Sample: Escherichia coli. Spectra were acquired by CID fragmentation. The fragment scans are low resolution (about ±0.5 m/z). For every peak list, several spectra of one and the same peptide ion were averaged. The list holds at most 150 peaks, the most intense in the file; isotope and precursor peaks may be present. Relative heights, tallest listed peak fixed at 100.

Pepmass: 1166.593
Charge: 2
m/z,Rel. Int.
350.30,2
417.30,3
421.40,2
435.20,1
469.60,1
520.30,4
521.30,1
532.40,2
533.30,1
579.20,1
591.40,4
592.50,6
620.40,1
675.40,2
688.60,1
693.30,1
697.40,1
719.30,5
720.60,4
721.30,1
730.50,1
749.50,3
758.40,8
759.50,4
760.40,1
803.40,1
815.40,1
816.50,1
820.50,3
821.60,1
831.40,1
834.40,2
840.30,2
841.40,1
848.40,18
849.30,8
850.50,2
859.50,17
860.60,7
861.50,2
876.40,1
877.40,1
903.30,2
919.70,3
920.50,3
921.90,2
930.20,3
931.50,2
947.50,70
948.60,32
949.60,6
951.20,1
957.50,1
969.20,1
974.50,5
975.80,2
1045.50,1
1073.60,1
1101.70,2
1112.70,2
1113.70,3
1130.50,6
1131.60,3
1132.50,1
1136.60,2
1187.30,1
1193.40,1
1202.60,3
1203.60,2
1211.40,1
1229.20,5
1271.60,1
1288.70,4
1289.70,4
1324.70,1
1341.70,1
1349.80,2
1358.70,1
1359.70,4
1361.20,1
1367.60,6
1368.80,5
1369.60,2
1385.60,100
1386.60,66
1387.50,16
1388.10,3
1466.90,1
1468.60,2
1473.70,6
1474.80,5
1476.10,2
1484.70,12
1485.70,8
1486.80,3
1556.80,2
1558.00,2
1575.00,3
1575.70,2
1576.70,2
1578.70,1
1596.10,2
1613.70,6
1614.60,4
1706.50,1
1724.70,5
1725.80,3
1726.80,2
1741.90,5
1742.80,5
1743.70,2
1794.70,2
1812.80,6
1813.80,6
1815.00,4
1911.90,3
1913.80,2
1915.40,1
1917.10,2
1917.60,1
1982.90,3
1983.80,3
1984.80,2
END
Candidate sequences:
1. IHVAVAQEVPGTGVDTPEDLER, 99%
Modifications: none
Chemical formula: C100H162N28O36
Calculated monoisotopic mass: 2331.1707 Da
Explained intensity: 73%
Cleavages seen: 13 of 21
Protein match: 3-deoxy-manno-octulosonate cytidylyltransferase (kdsB, P04951)
Location: 221-242
Ions assigned: 417.30 -> y3 | 758.40 -> y6 | 859.50 -> y7 | 974.50 -> y8 | 1130.50 -> y10 | 1288.70 -> y12 | 1385.60 -> y13 | 1484.70 -> y14 | 1613.70 -> y15 | 1741.90 -> y16 | 1812.80 -> y17 | 1911.90 -> y18 | 1982.90 -> y19 | 520.30 -> b5 | 591.40 -> b6 | 719.30 -> b7 | 848.40 -> b8 | 947.50 -> b9 | 1202.60 -> b12 | 1473.70 -> b15 | 1367.60 -> y13-H2O | 1724.70 -> y16-NH3 | 820.50 -> a8 | 521.30 -> b5 13C | 759.50 -> y6 13C | 849.30 -> b8 13C | 860.60 -> y7 13C | 948.60 -> b9 13C | 1131.60 -> y10 13C | 1203.60 -> b12 13C | 1289.70 -> y12 13C | 1386.60 -> y13 13C | 1474.80 -> b15 13C | 1485.70 -> y14 13C | 1614.60 -> y15 13C | 1725.80 -> y16-NH3 13C | 1742.80 -> y16 13C | 1813.80 -> y17 13C | 1983.80 -> y19 13C